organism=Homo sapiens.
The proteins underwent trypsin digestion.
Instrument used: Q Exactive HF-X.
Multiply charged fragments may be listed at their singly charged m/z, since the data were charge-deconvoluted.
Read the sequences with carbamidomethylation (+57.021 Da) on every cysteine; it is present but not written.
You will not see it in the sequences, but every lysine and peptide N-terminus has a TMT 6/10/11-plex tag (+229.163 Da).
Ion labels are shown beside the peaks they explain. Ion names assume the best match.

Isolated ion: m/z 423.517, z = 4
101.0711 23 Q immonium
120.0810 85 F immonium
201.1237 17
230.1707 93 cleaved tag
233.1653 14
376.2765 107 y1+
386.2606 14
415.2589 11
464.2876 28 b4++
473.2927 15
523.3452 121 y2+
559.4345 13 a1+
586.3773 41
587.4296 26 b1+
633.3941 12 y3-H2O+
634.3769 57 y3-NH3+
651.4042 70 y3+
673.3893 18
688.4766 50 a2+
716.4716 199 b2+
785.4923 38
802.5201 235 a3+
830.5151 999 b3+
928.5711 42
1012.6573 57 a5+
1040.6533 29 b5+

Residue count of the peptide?
Its length is 8 residues.

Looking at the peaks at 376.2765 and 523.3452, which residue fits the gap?
Subtraction gives 147.0687, which matches the residue mass of phenylalanine (F) (147.0684).

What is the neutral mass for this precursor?
The value is 1690.039 Da, the product of (m/z − 1.00728) and 4.

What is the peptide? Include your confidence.
1. KENPLQFK - 99%

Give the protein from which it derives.
Ezrin (EZR, P15311), residues 72 to 79 (shared; other genes: 1).